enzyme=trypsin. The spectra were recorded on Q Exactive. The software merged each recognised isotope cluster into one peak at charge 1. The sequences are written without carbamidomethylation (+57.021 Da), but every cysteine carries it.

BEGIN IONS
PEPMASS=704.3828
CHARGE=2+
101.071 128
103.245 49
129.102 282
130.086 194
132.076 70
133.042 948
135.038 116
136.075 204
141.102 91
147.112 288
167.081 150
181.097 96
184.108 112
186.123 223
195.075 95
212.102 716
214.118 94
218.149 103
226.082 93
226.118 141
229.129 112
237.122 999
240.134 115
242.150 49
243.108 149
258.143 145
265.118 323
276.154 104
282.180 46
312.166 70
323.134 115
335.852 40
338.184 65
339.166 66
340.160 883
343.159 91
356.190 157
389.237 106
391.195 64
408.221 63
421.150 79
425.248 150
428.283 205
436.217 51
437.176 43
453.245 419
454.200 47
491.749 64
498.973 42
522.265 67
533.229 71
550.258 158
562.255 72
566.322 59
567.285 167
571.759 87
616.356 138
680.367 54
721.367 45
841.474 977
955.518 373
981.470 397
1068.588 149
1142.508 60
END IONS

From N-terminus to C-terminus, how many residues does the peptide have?
The peptide is 13 residues long.

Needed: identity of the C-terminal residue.
Lysine, i.e. K.

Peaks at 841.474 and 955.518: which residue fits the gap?
For a gap of 114.044, the match is asparagine (N), with residue mass 114.043.

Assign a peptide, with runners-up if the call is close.
PNQLNPQGGIIEK
ID confidence: near certain, 99%
Alternatives: none found

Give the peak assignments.
m/z 101.071: immonium Q
m/z 129.102: y1-18
m/z 130.086: y1-17
m/z 147.112: y1
m/z 184.108: a2
m/z 195.075: b2-17
m/z 212.102: b2
m/z 226.118: int PQ
m/z 242.150: int QL
m/z 243.108: int NQ
m/z 258.143: y2-18
m/z 276.154: y2
m/z 312.166: a3
m/z 323.134: b3-17
m/z 340.160: b3
m/z 356.190: int NQL
m/z 389.237: y3
m/z 425.248: a4
m/z 436.217: b4-17
m/z 453.245: b4
m/z 550.258: b5-17
m/z 566.322: int PQGGII
m/z 567.285: b5
m/z 616.356: y6
m/z 841.474: y8
m/z 955.518: y9
m/z 1068.588: y10

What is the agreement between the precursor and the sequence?
Calculated m/z 704.3832 implies an error of -0.5 ppm.